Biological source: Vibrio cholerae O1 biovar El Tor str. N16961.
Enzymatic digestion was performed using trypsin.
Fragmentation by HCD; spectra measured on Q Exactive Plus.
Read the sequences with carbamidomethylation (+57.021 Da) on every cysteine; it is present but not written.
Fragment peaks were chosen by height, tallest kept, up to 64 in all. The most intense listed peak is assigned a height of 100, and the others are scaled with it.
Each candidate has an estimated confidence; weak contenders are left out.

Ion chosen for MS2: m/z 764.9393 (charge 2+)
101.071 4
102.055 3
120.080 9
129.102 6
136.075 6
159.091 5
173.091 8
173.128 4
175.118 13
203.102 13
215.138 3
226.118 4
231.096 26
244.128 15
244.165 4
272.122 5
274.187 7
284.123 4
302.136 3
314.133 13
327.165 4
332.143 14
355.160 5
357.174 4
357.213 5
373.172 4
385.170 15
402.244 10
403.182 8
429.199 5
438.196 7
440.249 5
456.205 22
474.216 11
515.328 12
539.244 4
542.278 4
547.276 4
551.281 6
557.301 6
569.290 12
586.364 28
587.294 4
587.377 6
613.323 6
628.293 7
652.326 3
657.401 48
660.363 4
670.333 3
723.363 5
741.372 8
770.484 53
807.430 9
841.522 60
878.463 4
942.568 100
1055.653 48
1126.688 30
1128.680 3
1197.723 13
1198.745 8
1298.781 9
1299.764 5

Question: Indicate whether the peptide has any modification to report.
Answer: No modification to report.

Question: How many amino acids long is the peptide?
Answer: A total of 15 residues.

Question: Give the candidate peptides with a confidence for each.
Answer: TETAALTAIAALQVR
Confidence: 0.99

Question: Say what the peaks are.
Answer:
101.071	Q immonium
102.055	E immonium
173.091	internal TA
175.118	y(1)
203.102	a(2)
215.138	internal LT
226.118	internal TAA-18
231.096	b(2)
244.128	internal TAA
274.187	y(2)
284.123	internal ETA-18
302.136	internal ETA
314.133	b(3)-18
332.143	b(3)
357.213	internal TAAL
373.172	internal ETAA
385.170	b(4)-18
402.244	y(3)
403.182	b(4)
456.205	b(5)-18
474.216	b(5)
515.328	y(4)
569.290	b(6)-18
586.364	y(5)
657.401	y(6)
670.333	b(7)-18
741.372	b(8)-18
770.484	y(7)
841.522	y(8)
942.568	y(9)
1055.653	y(10)
1126.688	y(11)
1197.723	y(12)
1298.781	y(13)